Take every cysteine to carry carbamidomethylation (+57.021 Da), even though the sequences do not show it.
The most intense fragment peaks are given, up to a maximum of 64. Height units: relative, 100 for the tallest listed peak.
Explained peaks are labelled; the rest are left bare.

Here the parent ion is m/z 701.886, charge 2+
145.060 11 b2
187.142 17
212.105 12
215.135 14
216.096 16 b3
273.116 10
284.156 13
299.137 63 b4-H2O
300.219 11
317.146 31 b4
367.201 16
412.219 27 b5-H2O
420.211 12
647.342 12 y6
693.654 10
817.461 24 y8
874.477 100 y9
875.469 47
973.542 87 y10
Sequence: SGATIVGGLLNGTSR, probability 99%
Modified residues: none
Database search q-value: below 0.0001
Protein match: Undecaprenyl-diphosphatase (uppP, Q04M23)
Position in protein: 175-189
Organism: Streptococcus pneumoniae
Measured neutral mass: 1401.757 Da
Order not fixed by the main ion series: S1-G2, G8-L9, L10-R15

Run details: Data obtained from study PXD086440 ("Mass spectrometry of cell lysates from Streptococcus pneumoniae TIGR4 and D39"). The study covers Streptococcus pneumoniae TIGR4 and Streptococcus pneumoniae D39. The digestion used trypsin. Run on Q Exactive HF.